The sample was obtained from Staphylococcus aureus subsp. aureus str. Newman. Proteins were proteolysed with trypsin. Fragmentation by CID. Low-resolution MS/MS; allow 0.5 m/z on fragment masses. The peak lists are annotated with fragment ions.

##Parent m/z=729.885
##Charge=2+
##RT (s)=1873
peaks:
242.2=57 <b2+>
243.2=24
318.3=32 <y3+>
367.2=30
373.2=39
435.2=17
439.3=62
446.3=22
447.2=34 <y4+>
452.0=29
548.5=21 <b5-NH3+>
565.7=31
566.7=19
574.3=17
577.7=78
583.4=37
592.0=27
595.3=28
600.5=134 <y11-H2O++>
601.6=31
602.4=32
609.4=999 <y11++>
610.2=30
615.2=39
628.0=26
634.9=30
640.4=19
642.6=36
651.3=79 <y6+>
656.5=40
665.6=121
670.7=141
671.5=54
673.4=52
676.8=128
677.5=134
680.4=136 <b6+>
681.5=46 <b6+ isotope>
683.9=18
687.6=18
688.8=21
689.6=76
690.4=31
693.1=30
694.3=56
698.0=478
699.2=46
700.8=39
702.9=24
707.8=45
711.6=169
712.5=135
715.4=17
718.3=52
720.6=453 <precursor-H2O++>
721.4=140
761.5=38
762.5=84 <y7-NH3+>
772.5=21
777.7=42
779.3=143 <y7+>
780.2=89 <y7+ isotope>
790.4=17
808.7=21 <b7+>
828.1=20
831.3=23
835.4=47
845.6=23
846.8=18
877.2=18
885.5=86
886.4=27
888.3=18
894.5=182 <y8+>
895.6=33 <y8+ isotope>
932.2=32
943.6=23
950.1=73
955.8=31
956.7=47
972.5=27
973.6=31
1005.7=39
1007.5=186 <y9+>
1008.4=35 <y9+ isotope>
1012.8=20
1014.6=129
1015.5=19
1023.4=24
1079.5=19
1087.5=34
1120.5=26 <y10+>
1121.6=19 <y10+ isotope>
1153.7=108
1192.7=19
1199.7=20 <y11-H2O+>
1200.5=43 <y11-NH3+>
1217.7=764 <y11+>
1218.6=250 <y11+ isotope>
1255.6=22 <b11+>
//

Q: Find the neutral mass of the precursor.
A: A neutral mass of 1457.755 Da follows from (m/z − 1.00728) × 2.

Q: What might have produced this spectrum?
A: LKPILDQGM(+15.99)ENGK
Match probability: 0.99

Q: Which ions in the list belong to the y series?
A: y3, y4, y6, y7, y8, y9, y10 and y11.

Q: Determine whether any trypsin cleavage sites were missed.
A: Zero.

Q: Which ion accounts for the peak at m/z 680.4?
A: The annotation at m/z 680.4 is b6+, which stands for the first 6 residues (LKPILD), charge 1+.

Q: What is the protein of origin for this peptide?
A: Uroporphyrinogen decarboxylase (hemE, A6QI15), residues 302 to 314.